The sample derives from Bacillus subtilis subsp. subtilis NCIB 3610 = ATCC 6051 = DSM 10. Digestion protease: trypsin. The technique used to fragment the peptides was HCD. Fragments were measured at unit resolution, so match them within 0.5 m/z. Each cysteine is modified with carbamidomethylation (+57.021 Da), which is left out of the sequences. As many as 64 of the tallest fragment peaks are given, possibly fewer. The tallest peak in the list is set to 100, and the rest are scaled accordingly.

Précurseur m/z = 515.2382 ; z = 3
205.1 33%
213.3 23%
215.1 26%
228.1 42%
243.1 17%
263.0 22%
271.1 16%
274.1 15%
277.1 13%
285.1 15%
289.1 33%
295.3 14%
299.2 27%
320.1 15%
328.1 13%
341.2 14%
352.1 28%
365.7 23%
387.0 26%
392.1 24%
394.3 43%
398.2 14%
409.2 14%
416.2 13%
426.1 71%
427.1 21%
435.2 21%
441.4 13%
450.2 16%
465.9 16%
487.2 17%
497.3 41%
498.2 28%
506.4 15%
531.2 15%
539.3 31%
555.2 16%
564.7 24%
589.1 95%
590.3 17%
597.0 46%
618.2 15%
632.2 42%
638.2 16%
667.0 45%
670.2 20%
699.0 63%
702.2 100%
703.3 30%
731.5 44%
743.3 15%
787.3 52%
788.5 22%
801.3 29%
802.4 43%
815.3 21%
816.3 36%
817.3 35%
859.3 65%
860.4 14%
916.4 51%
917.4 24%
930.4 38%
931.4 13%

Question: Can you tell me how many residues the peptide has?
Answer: Peptide length = 12 residues.

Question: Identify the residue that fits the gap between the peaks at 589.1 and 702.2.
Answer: The peaks are 113.1 apart, matching leucine or isoleucine (L/I) with residue mass 113.1.

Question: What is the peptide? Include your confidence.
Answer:
1. FGFDM[+15.9949]EVLYHNR | 99%

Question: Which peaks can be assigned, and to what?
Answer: y2 at 289.1 | y3 at 426.1 | y4 at 589.1 | y4++ at 295.3 | y5 at 702.2 | y6 at 801.3 | y7 at 930.4 | y7++ at 465.9 | y8++ at 539.3 | y9++ at 597.0 | y10++ at 670.2 | y11++ at 699.0 | b2 at 205.1 | b3 at 352.1 | b6 at 743.3 | y3-NH3 at 409.2 | y3 13C at 427.1 | y4 13C at 590.3 | y5 13C at 703.3 | y7 13C at 931.4